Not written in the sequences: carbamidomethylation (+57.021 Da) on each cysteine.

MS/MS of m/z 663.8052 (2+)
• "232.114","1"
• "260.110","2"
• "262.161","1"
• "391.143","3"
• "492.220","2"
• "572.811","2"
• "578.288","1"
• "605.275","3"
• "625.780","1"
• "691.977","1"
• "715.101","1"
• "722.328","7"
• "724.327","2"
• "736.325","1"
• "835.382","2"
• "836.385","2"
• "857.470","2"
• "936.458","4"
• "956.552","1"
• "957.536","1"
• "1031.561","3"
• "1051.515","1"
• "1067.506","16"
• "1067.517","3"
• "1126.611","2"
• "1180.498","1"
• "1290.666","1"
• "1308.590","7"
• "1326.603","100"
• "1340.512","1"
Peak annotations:
m/z 492.22: y4
m/z 722.33: y6 +MV
m/z 936.46: y7 +K[hydroxyisobutyryl]
m/z 1067.51: y8 +M
m/z 260.11: b2 +CV
m/z 391.14: b3 +M
m/z 605.28: b4 +K[hydroxyisobutyryl]
m/z 736.33: b5 +M
m/z 835.38: b6 +V
m/z 1180.50: b9 +CAN
m/z 232.11: a2
m/z 1326.60: precursor
Putative peptide: CVMK[hydroxyisobutyryl]MVCANK
Assignment confidence: highly likely, 90%
Other possibilities: none
Molecular formula: C53H95N15O16S4
Error: -0.4 ppm
Share of listed intensity explained: 81%
Bond coverage: 6 of 9
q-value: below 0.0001
Observed mass: 1325.596 Da

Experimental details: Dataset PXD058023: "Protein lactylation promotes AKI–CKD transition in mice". The specimen is from Mus musculus. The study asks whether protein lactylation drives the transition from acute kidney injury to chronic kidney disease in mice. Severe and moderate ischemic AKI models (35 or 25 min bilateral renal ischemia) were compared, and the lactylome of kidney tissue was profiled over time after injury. Recorded for this sample: material: kidney. The peptides come from proteins digested with trypsin. Spectrometer: timsTOF Pro. Peaks come from MaxQuant's processed lists, in which most multiply charged fragments are given as 1+.